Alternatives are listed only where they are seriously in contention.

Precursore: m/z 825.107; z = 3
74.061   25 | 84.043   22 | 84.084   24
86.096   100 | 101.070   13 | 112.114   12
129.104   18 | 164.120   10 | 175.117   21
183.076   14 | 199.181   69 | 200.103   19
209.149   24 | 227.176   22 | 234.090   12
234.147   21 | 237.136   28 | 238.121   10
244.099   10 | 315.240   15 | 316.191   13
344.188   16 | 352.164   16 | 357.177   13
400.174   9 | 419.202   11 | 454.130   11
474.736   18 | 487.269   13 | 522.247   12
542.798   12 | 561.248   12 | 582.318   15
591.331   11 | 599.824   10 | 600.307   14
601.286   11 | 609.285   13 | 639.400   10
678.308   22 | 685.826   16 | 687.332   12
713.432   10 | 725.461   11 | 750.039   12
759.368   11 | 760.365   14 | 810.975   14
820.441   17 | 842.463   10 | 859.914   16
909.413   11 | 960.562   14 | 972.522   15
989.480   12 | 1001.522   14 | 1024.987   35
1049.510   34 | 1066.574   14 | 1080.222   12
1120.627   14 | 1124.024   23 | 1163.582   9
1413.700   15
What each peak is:
74.061 y1 2+
86.096 imm(L/I)
101.070 imm(Q)
129.104 y1-H2O
234.147 y2
316.191 a3
344.188 b3
357.177 internal IEN
542.798 b9 2+
599.824 b10 2+
842.463 b7
1001.522 y17 2+
1049.510 y9
1066.574 b9-H2O
Possible peptides:
1. [+42.0106]-STIKEQLIENLIEEDKVSQSK | 90%
Modifications: acetylation on the N-terminus
Calculated monoisotopic mass: 2472.2959 Da
Observed mass: 2472.299 Da
Order not shown by the fragments: S1-I3, E5-L7, I8-E9, E13-Q19

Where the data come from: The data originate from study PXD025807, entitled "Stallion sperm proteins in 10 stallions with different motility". The sample was prepared from Equus caballus. Experimental condition: material: spermatozoa; method: reversed-phase UHPLC, positive ESI, Q-TOF, auto MS/MS, label-free. The proteins had been digested by trypsin. Spectra were acquired by CID fragmentation.